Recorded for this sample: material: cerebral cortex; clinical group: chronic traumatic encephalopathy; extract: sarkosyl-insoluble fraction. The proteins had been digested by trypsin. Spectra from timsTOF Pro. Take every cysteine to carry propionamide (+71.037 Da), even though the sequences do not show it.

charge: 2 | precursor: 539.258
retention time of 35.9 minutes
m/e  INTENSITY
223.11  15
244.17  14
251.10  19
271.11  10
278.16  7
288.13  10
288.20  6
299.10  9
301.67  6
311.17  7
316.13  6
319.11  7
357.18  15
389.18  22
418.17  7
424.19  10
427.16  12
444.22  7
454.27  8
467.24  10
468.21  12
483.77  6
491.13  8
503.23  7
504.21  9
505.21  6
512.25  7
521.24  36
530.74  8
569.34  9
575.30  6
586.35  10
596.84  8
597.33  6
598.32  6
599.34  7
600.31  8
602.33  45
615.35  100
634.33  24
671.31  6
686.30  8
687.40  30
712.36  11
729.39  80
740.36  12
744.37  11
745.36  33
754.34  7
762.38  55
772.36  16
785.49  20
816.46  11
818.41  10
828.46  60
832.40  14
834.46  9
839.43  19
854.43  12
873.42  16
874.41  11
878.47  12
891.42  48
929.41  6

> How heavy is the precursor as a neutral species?
(m/z − 1.00728) × 2 = 1076.501 Da.

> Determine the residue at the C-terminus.
Residue: lysine (K).

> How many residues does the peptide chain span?
It contains 8 residues.

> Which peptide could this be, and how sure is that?
WEQIDQMK
P(correct): 99%
Other possibilities: none in contention

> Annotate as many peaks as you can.
y2+ (278.16), y4+ (521.24), y5+ (634.33), y6+ (762.38), y7+ (891.42), b2+ (316.13), y3-NH3+ (389.18), y4-H2O+ (503.23), y4-NH3+ (504.21), y6-H2O+ (744.37), y6-NH3+ (745.36), y7-H2O+ (873.42), y7-NH3+ (874.41), b3-NH3+ (427.16), a2+ (288.13), precursor-NH3++ (530.74), int QID (357.18)

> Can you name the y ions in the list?
y2, y4, y5, y6 and y7.